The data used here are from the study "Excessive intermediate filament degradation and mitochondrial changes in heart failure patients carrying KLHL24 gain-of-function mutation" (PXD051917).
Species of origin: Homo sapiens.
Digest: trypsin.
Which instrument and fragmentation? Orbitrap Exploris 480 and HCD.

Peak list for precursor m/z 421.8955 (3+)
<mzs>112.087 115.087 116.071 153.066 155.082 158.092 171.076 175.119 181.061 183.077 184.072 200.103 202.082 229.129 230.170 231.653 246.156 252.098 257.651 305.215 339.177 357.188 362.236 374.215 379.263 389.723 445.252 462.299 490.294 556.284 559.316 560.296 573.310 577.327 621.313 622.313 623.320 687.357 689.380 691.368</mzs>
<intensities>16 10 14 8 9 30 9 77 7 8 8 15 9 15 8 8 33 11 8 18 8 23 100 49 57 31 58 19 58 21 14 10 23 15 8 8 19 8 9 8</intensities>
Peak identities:
y1 175.119
y2 246.156
y3 374.215
y4 445.252
y5 573.310
y6 687.357
b1 362.236
b2 490.294
b3 577.327
b4 691.368
y1-NH3 158.092
y2-NH3 229.129
y3-NH3 357.188
y5-NH3 556.284
b3-H2O 559.316
b3-NH3 560.296
a2 462.299
int(SN-H2O) 184.072
int(QA) 200.103
int(SN) 202.082
imm R-NH3 112.087
tag ion 305.215
Match: (+304.21)-GQSNQAQAR, probability 0.99
Mods: a TMTpro tag on the N-terminus
Precursor mass error: -0.4 ppm
Taxon: Homo sapiens